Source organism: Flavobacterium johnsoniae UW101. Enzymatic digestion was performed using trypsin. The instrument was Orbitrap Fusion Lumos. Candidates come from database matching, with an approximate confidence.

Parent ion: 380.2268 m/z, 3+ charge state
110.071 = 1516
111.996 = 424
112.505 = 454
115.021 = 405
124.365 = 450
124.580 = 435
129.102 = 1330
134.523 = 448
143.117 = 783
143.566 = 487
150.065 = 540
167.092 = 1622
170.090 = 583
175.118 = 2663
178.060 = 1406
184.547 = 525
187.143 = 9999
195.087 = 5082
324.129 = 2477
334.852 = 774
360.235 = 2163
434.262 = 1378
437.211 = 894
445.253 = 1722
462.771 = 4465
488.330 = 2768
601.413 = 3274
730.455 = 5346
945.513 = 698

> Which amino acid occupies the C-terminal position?
Residue: arginine (R).

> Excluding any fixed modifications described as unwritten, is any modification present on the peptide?
No, none to report.

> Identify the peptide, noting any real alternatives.
TIGHEIKGKR
Confidence: 99%

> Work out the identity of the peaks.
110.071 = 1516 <immonium H>
111.996 = 424 <unknown>
112.505 = 454 <unknown>
115.021 = 405 <unknown>
124.365 = 450 <unknown>
124.580 = 435 <unknown>
129.102 = 1330 <unknown>
134.523 = 448 <unknown>
143.117 = 783 <unknown>
143.566 = 487 <unknown>
150.065 = 540 <unknown>
167.092 = 1622 <GH-CO internal>
170.090 = 583 <unknown>
175.118 = 2663 <y_1>
178.060 = 1406 <unknown>
184.547 = 525 <unknown>
187.143 = 9999 <a_2>
195.087 = 5082 <GH internal>
324.129 = 2477 <GHE internal>
334.852 = 774 <unknown>
360.235 = 2163 <y_3>
434.262 = 1378 <y_7++>
437.211 = 894 <IGHE internal>
445.253 = 1722 <unknown>
462.771 = 4465 <y_8++>
488.330 = 2768 <y_4>
601.413 = 3274 <y_5>
730.455 = 5346 <y_6>
945.513 = 698 <unknown>

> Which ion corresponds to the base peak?
At m/z 187.143: a_2, corresponding to the first 2 residues (TI), charge 1+, minus CO.

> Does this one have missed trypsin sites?
2 altogether: after K7 and K9.

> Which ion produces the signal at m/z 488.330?
m/z 488.330: y_4, the last 4 residues (KGKR), charge 1+.

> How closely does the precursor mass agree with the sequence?
The theoretical m/z is 380.2279, which gives an error of -2.9 ppm.